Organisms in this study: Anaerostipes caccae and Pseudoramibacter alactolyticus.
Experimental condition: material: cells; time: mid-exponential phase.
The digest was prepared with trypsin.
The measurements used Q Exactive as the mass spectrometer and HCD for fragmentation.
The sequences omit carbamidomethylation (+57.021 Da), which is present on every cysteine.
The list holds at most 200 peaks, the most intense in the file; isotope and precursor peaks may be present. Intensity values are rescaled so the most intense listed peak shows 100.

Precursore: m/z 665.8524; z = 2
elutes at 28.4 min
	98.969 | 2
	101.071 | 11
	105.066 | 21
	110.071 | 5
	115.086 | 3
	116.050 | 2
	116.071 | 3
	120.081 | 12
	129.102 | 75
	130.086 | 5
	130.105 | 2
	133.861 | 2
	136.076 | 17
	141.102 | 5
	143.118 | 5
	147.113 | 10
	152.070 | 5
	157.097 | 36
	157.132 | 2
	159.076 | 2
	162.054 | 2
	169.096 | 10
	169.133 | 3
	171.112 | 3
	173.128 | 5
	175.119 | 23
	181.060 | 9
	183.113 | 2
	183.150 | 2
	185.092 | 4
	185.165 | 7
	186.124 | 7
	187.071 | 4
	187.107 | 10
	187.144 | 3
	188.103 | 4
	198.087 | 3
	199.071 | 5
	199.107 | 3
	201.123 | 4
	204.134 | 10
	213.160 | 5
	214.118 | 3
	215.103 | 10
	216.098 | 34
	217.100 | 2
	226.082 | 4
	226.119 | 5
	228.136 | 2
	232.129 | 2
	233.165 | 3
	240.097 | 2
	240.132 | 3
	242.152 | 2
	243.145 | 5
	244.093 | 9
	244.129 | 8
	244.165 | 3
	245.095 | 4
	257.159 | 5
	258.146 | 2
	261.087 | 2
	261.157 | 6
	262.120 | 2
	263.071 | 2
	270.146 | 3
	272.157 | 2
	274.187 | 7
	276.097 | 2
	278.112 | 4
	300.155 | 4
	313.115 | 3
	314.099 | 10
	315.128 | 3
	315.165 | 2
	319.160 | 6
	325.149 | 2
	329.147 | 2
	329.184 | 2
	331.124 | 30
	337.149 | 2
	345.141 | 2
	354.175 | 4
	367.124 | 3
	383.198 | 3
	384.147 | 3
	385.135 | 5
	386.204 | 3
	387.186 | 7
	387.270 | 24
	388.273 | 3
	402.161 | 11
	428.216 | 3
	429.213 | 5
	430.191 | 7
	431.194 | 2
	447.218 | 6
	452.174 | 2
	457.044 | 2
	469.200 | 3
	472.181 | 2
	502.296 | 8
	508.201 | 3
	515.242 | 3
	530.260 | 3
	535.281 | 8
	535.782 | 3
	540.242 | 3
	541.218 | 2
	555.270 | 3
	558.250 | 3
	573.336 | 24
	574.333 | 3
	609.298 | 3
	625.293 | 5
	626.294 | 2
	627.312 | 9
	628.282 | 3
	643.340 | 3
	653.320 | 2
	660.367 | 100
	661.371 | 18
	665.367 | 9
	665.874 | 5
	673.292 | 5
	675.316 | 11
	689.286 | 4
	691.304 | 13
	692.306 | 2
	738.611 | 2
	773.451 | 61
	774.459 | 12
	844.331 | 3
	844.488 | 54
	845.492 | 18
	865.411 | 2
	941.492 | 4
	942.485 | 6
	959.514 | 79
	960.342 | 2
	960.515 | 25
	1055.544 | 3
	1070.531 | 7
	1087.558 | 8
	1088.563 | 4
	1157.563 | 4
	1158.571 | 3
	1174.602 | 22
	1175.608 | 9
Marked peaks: 175.12 y_1 +R | 274.19 y_2 +V | 387.27 y_3 +I | 502.30 y_4 +D | 573.34 y_5 +A | 660.37 y_6 +S | 773.45 y_7 +L | 844.49 y_8 +A | 959.51 y_9 +D | 1174.60 y_11 +SQ | 157.10 b_2 +GV | 244.13 b_3 +S | 558.25 b_6 +QDA | 257.16 y_2-NH3 | 643.34 y_6-NH3 | 942.49 y_9-NH3 | 535.28 y_10-H2O++ | 226.12 b_3-H2O | 354.18 b_4-H2O | 469.20 b_5-H2O | 540.24 b_6-H2O | 653.32 b_7-H2O | 129.10 a_2 | 530.26 a_6 | 159.08 internal-SA | 169.10 internal-VS-H2O | 173.13 internal-LS-CO | 183.11 internal-LS-H2O | 185.17 internal-IV-CO | 187.07 internal-DA | 187.11 internal-VS | 188.10 internal-SQ-CO | 198.09 internal-SQ-H2O | 201.12 internal-LS | 213.16 internal-IV | 216.10 internal-SQ | 244.09 internal-QD | 300.16 internal-DAL | 313.12 internal-SQD-H2O | 315.13 internal-QDA | 315.17 internal-VSQ | 331.12 internal-SQD | 387.19 internal-DALS | 402.16 internal-SQDA | 428.22 internal-QDAL | 430.19 internal-VSQD | 101.07 Imm-Q | 130.11 a_2 isotope | 217.10 internal-SQ isotope | 388.27 y_3 isotope | 431.19 internal-VSQD isotope | 535.78 y_10-H2O++ isotope | 661.37 y_6 isotope | 774.46 y_7 isotope | 845.49 y_8 isotope | 960.52 y_9 isotope | 1175.61 y_11 isotope
Possible sequences: {"GVSQDALSADIVR": "firm"}
Modified residues: none
Elemental formula: C55H95N17O21
Precursor error: +1.1 ppm
Intensity explained: 67%
Backbone bonds with an ion: 11 of 12
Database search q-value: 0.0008
Species: Pseudoramibacter alactolyticus
Precursor neutral mass: 1329.690 Da
Order not fixed by the main ion series: G1-V2